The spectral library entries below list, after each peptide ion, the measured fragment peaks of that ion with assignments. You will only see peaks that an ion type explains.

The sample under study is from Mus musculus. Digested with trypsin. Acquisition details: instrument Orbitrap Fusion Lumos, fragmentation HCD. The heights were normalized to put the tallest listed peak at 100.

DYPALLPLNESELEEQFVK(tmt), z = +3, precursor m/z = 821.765
120.08 27 F immonium
136.08 10 Y immonium
141.10 10 int PA-CO
169.10 24 int PA
183.15 11 int LP-CO
211.14 12 int LP
230.17 25 cleaved tag
251.10 17 a2
258.11 11 int EQ
282.18 31 int PAL
325.19 18 int PLN
376.15 11 b3
376.28 100 y1
395.27 9 int PALL
447.19 18 b4
454.23 9 int PLNE
475.34 67 y2
560.27 13 b5
622.41 49 y3
670.30 8 int PLNESE
733.44 11 y4-NH3
750.47 17 y4
861.50 7 y5-H2O
879.51 15 y5
1008.56 14 y6
Certainty: almost certain

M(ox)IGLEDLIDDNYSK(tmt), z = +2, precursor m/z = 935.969
136.08 52 Y immonium
197.13 10 b2-CH4SO
230.17 59 cleaved tag
233.13 60 a2
254.15 16 b3-CH4SO
261.13 52 b2
318.15 58 b3
358.16 11 int LED
376.28 91 y1
463.31 56 y2
626.37 33 y3
675.30 9 b6
740.41 60 y4
855.44 52 y5
970.47 100 y6
1083.55 57 y7
1196.63 24 y8
1311.66 25 y9
1440.70 20 y10
1610.81 12 y12
Certainty: almost certain

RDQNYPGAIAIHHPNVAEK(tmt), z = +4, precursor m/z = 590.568
136.08 53 Y immonium
155.08 8 int PG
212.10 9 int PN
226.12 13 int PGA
230.17 9 cleaved tag
247.13 6 int HH-CO
272.14 9 b2
275.12 13 int HH
322.19 12 int AIH
376.28 19 y1
388.21 5 int IHH
400.19 13 b3
410.24 9 int PGAIA
459.25 7 int AIHH
486.24 18 a4
503.29 11 y7-H2O++
505.32 20 y2
512.29 5 y7++
514.24 83 b4
576.36 29 y3
649.30 43 a5
672.88 7 y10++
673.38 9 y10++ iso1
675.42 10 y4
677.30 31 b5
789.47 12 y5
831.37 24 b7
874.42 20 a8
886.52 100 y6
902.41 23 b8
1023.58 13 y7
Certainty: almost certain